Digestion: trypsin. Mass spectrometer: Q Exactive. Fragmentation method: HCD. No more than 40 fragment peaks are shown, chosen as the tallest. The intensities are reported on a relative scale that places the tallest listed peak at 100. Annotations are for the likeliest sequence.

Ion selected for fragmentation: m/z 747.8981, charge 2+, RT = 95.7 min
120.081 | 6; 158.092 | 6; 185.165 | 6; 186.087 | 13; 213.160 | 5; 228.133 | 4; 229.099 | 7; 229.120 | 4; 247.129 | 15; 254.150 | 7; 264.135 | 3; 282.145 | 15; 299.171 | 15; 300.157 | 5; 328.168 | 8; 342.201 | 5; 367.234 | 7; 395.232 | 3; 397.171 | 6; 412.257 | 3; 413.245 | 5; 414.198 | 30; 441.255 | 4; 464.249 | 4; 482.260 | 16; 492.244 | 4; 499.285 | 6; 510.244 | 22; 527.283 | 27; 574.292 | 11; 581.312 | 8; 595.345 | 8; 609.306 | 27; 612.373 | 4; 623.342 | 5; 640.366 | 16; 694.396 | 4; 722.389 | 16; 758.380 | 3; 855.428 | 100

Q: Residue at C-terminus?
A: Aspartate, written D.

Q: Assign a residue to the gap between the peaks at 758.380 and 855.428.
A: Gap 97.048: proline (P), residue mass 97.053.

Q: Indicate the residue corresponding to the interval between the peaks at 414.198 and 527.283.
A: Subtraction gives 113.085, which matches the residue mass of leucine or isoleucine (L/I) (113.084).

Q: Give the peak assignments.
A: y2 247.13, y5 574.29, y7 758.38, y8 855.43, b2 186.09, b3 299.17, b4 414.20, b5 527.28, b6 640.37, y2-H2O 229.12, b3-NH3 282.15, b4-NH3 397.17, b6-NH3 623.34, a2 158.09, a5 499.29, a6 612.37, VL-CO internal 185.17, VL internal 213.16, PM internal 229.10, ALD internal 300.16, PMV internal 328.17, LDL internal 342.20, LPPS internal 395.23, PMVL internal 441.26, PPSPMV internal 609.31

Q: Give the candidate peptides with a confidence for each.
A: NALDLLPPSPMVLD (high)

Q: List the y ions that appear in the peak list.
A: y2, y5, y7 and y8.